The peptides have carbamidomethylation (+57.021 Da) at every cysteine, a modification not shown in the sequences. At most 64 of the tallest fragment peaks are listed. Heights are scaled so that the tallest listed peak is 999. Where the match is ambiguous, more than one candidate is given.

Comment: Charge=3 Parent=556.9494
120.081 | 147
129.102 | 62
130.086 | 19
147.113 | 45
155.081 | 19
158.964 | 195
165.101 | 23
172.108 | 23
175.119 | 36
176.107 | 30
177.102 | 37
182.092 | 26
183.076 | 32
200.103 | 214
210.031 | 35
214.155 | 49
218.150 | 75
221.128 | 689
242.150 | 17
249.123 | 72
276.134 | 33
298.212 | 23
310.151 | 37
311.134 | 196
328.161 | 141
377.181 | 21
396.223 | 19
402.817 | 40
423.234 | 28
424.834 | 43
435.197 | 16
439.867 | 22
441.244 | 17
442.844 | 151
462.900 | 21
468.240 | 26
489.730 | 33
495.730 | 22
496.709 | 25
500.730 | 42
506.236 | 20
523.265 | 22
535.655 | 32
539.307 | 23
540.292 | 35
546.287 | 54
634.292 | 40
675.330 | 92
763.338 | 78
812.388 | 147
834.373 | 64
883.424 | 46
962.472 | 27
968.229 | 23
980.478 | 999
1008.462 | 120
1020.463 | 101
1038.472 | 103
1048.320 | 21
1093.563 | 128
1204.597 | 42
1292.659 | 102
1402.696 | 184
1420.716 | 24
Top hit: TFQAQIPAHEAQEAK
How sure: secure
Chemical formula: C73H113N21O24
Monoisotopic mass: 1667.8267 Da
Error: -0.2 ppm
Share of listed intensity explained: 67%
Backbone bonds with an ion: 11 of 14
From protein: Uncharacterized protein (NVIE_024760, A0A060HTE5)
Protein positions: 413-427
Stretches of unproven order: A4-Q5, A11-E13
Peak identities: 120.08 [immonium F], 129.10 [y(1)-H2O], 130.09 [y(1)-NH3], 147.11 [y(1)], 172.11 [int QA-CO], 200.10 [int QA], 214.16 [int QI-CO], 218.15 [y(2)], 221.13 [a(2)], 242.15 [int QI], 249.12 [b(2)], 276.13 [int FQ], 328.16 [int QAQ], 377.18 [b(3)], 435.20 [int PAHE], 441.24 [int QAQI], 506.24 [int PAHEA], 523.27 [y(14)^3+], 546.29 [y(5)], 634.29 [int PAHEAQ], 675.33 [y(6)], 812.39 [y(7)], 883.42 [y(8)], 962.47 [y(9)-H2O], 980.48 [y(9)], 1093.56 [y(10)], 1204.60 [y(11)-NH3], 1292.66 [y(12)], 1402.70 [y(13)-H2O], 1420.72 [y(13)]

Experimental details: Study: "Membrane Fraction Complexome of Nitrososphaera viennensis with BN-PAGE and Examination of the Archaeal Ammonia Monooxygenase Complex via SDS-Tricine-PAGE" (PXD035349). Origin (species): Nitrososphaera viennensis EN76. Sample conditions: strain: EN76; material: membrane fraction; medium: freshwater medium with ammonium chloride and pyruvate; setting: continuous bioreactor culture; extract: n-dodecyl-beta-D-maltoside solubilised membrane proteins, gel bands. For digestion, trypsin was used. Instrument for these spectra: Q Exactive HF. The peak lists were processed by MaxQuant, which moves fragments of known charge to their 1+ m/z.